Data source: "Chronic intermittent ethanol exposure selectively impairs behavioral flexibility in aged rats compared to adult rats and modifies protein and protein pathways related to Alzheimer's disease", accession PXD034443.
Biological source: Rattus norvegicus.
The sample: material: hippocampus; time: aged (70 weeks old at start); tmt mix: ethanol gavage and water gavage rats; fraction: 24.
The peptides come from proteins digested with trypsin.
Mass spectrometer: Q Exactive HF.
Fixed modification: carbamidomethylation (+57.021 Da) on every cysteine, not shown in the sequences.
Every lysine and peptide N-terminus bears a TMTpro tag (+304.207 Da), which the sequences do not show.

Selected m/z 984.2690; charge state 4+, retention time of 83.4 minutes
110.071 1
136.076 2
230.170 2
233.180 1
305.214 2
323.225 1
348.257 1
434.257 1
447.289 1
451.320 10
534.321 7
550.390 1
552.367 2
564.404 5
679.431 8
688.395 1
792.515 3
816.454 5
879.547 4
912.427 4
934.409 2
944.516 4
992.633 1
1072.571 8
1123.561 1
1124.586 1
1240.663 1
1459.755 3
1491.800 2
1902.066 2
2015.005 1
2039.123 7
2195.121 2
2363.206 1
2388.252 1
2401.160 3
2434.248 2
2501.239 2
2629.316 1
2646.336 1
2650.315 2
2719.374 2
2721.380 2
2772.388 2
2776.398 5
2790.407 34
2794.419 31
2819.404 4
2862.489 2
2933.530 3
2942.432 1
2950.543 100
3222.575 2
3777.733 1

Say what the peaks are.
immonium H = 110.071, immonium Y = 136.076, tag ion = 305.214, a1 = 348.257, b2 = 447.289, y1 = 451.320, b3 = 534.321, y2 = 564.404, y3 = 679.431, b5 = 688.395, y4 = 792.515, b6 = 816.454, y5 = 879.547, b7 = 944.516, y6 = 992.633, b8 = 1072.571, b10 = 1240.663, b19 = 2195.121, b21 = 2363.206, b22 = 2434.248, b24 = 2650.315, y24 = 2862.489, b26 = 2942.432

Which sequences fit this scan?
1. AASPGQQQPALATALCSHTPAASEYELSLDLK 0.99

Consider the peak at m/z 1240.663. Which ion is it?
You are looking at b10 at m/z 1240.663, which corresponds to the first 10 residues (AASPGQQQPA), charge 1+.

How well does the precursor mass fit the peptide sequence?
Theoretical m/z 984.2683; mass error +0.8 ppm.

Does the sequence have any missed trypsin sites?
No missed sites.